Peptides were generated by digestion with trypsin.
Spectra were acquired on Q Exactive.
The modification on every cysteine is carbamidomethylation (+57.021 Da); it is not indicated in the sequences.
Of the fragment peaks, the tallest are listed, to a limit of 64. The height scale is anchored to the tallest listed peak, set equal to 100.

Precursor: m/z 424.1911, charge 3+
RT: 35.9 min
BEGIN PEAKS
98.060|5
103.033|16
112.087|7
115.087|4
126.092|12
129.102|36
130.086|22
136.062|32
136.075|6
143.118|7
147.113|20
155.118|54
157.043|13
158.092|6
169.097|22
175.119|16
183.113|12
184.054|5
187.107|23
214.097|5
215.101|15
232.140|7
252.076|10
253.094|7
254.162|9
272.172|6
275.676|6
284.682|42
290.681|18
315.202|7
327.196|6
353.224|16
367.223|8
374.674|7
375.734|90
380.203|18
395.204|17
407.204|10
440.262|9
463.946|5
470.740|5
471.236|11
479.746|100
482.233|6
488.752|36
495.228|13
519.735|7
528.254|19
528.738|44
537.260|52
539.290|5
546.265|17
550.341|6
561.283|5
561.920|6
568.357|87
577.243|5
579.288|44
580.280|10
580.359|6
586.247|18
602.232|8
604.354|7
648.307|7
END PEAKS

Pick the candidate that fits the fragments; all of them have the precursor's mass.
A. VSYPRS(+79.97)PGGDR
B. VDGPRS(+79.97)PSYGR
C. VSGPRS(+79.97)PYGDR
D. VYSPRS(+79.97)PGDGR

Candidate B. Per candidate, the matched b and y ions number 3 for A, 8 for B, 3 for C and 3 for D.

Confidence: 99%
What each peak is: 479.746 y9-H3PO4^2, 537.260 y10-H3PO4^2, 528.738 y9^2, 579.288 y5, 187.107 a2, 586.247 y10^2, 395.204 y3, 175.119 y1, 215.101 b2, 471.236 b9-H3PO4^2, 232.140 y2, 112.087 imm(R-NH3), 648.307 y6-H3PO4, 519.735 y9-H2O^2, 482.233 y4, 158.092 y1-NH3, 136.075 imm(Y), 577.243 y10-H2O^2, 561.283 y5-H2O